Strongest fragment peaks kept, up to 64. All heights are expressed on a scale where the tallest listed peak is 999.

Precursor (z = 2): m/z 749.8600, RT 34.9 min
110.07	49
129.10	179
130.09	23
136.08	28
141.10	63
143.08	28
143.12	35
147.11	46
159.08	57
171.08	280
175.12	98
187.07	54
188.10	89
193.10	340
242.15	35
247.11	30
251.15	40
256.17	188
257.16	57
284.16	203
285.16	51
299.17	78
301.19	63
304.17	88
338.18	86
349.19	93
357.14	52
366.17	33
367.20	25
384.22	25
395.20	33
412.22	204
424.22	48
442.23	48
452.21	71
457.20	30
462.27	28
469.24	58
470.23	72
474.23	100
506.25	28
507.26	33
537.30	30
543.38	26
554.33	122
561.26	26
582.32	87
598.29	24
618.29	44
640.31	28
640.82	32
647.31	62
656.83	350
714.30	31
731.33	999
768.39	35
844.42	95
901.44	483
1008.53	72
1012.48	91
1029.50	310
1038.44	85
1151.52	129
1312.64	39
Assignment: GEP[Oxidation]GIQGLP[Oxidation]GSP[Oxidation]GER (leaning)
Measured neutral mass: 1497.705 Da
Fragment ions:
| m/z | ion |
|---|---|
| 175.12 | y1 |
| 304.17 | y2 |
| 474.23 | y4 |
| 561.26 | y5 |
| 618.29 | y6 |
| 731.33 | y7 |
| 366.17 | y7(2+) |
| 844.42 | y8 |
| 901.44 | y9 |
| 1029.50 | y10 |
| 1312.64 | y13 |
| 656.83 | y13(2+) |
| 187.07 | b2 |
| 357.14 | b4 |
| 470.23 | b5 |
| 598.29 | b6 |
| 768.39 | b8 |
| 457.20 | y4-17 |
| 714.30 | y7-17 |
| 1012.48 | y10-17 |
| 506.25 | y10-18(2+) |
| 452.21 | b5-18 |
| 159.08 | a2 |
| 442.23 | a5 |
| 143.08 | int(P[Oxidation]G-28) |
| 171.08 | int(P[Oxidation]G) |
| 242.15 | int(IQ) |
| 284.16 | int(P[Oxidation]GI) |
| 299.17 | int(GIQ) |
| 412.22 | int(P[Oxidation]GIQ) |
| 469.24 | int(P[Oxidation]GIQG) |
| 582.32 | int(P[Oxidation]GIQGL) |

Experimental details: Sample conditions: organism: Leucoraja erinacea (little skate); material: ampullae of Lorenzini hydrogel; extract: tryptic digest, MCX solid phase extraction. Enzyme used for proteolysis: trypsin. MS2 fragmentation method: HCD.